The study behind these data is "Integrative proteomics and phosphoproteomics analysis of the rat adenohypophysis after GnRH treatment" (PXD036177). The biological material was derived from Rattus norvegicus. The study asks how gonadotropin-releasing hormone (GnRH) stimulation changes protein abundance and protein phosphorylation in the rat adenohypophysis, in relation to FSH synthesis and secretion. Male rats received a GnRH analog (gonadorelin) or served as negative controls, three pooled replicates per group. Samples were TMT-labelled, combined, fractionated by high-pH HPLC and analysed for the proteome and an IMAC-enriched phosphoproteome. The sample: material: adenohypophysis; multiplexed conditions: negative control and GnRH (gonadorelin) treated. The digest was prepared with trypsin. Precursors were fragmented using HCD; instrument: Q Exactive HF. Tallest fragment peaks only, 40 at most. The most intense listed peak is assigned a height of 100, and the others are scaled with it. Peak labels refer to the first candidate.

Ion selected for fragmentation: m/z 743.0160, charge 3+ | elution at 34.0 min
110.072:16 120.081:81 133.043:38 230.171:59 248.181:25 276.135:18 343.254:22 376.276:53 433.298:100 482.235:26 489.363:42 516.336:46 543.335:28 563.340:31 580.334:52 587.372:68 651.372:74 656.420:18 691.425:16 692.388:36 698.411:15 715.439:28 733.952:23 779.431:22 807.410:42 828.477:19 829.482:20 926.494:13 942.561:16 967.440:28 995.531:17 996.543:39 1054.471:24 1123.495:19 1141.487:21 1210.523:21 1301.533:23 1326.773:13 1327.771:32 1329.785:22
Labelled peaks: immonium F = 120.081, immonium C(cam) = 133.043, cleaved tag = 230.171, internal FQ = 276.135, y1 = 376.276, y2 = 433.298, y3-CH4SO = 516.336, b3 = 563.340, y3 = 580.334, y4-CH4SO = 587.372, y4 = 651.372, b4 = 692.388, y5 = 779.431, b5 = 807.410, y6 = 926.494, b6 = 967.440, b7 = 1054.471, b8-H2O = 1123.495, b9 = 1301.533
Proposed peptide: (tmt)-GLYEDC(cam)SSC(cam)FQAM(ox)GK(tmt)
ID confidence: 99%
Taxon: Rattus norvegicus
Observed mass: 2226.026 Da
Residues whose order the peaks leave open: G1-Y3, S8-C9
Apparently also in the isolation window: (tmt)-LAELHSDLK(tmt), charge 2, m/z 742.45; its peaks: y2 = 489.363, b3 = 543.335, b4 = 656.420, y5 = 828.477, b7 = 995.531